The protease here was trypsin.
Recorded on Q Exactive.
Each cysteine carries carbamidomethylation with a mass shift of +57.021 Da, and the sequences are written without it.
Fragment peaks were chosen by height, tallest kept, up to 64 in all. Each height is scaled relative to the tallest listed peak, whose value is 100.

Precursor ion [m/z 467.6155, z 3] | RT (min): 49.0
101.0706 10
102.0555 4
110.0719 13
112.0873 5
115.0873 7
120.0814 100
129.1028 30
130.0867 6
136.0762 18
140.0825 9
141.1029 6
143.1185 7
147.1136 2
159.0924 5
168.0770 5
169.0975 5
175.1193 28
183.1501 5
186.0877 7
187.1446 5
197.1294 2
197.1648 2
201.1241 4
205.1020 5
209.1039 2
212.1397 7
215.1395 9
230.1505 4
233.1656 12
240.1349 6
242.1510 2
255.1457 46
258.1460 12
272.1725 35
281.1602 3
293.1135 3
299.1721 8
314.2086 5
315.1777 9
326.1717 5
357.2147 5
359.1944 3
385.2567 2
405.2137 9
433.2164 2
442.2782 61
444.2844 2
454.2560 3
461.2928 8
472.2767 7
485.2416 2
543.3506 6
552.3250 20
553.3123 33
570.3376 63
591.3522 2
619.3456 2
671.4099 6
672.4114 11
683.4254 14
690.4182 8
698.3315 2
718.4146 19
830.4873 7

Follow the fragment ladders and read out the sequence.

The precursor sits at m/z 467.6155 with charge 3+, so the neutral mass is 1399.825 Da.

Beginning at water plus a proton (19.018), read the y ions from the C-terminus:
y1 175.1193: +156.1015 = R
y2 272.1725: +97.0532 = P
y3 385.2567: +113.0842 = L/I
y4 442.2782: +57.0215 = G
y5 570.3376: +128.0594 = Q
y6 683.4254: +113.0878 = L/I
y7 830.4873: +147.0619 = F
From the last y ion to the whole peptide (MH+): 570.34 = an unresolved gap

b ladder, read from the N-terminal end, beginning with a proton (1.007):
b2 258.1460: +257.1387 = a gap that may be E + K, or R + T (this step gives no order)
b3 359.1944: +101.0484 = T
b4 472.2767: +113.0823 = L/I
b6 718.4146: +246.1379 = a gap that may be F + V (this step gives no order)

b 472.2767 plus y 830.4873 differs from the neutral mass plus two protons by 99.08 = V

Combined: {257.1387}TLVFLQGLPR. These steps give only the mass of each gap. Each L may be isoleucine.

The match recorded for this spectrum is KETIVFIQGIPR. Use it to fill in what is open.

257.1387 = KE (calculated 257.138)
Peptide mass: 1399.819 Da (calculated).

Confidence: confident, 99%
Peak labels:
- imm(Q), 101.0706
- imm(E), 102.0555
- imm(R-NH3), 112.0873
- imm(F), 120.0814
- y1, 175.1193
- internal QG, 186.0877
- internal TI-CO, 187.1446
- internal TI-H2O, 197.1294
- internal TI, 215.1395
- a2, 230.1505
- b2-H2O, 240.1349
- internal IQ, 242.1510
- y2-NH3, 255.1457
- b2, 258.1460
- y2, 272.1725
- internal IQG, 299.1721
- internal TIV, 314.2086
- b3, 359.1944
- y3, 385.2567
- y4, 442.2782
- a4, 444.2844
- b4, 472.2767
- y5-NH3, 553.3123
- y5, 570.3376
- y6, 683.4254
- a6, 690.4182
- b6, 718.4146
- y7, 830.4873